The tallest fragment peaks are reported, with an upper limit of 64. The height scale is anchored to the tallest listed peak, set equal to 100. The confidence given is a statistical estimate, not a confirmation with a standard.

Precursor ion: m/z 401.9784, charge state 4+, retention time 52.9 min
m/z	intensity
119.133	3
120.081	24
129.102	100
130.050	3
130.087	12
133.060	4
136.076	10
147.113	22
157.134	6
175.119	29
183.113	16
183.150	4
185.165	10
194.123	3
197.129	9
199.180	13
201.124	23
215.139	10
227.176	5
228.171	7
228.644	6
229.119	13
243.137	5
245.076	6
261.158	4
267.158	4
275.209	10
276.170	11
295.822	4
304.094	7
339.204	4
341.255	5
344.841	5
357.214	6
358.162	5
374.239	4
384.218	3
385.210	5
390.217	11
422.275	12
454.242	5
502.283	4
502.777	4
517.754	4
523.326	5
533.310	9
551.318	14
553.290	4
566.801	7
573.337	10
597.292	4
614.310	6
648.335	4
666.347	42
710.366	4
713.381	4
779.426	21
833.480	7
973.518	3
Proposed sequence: VKIDQELLDEFKK
Confidence: 99%
Molecular formula: C73H121N17O23; Calculated mass: 1603.8821 Da; Precursor error: +1.5 ppm; Share of listed intensity explained: 54%; Backbone bonds with an ion: 10 of 12; Observed mass: 1603.884 Da; Residues whose order the peaks leave open: V1-K2, Q5-E6
Peaks accounted for: 147.113: y1 | 275.209: y2 | 422.275: y3 | 551.318: y4 | 666.347: y5 | 779.426: y6 | 390.217: y6(2+) | 228.171: b2 | 341.255: b3 | 228.644: b4(2+) | 713.381: b6 | 129.102: y1-H2O | 130.087: y1-NH3 | 533.310: y4-H2O | 267.158: y4-H2O(2+) | 648.335: y5-H2O | 566.801: y9-NH3(2+) | 357.214: KID internal | 358.162: LDE internal | 120.081: immonium F

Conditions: The sample material stems from Maribacter sp. MAR_2009_72. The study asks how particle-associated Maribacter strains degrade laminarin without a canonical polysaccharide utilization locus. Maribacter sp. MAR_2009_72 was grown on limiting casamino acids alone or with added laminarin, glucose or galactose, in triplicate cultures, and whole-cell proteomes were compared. Sample details: strain: MAR_2009_72 (DSM 29384); material: cells; medium: HaHa_100V with 0.3 g/L casamino acids; treatment: galactose; dose: 2 g/L; time: harvest at OD600 0.25. enzyme=trypsin. Spectra were recorded on Q Exactive HF using HCD fragmentation.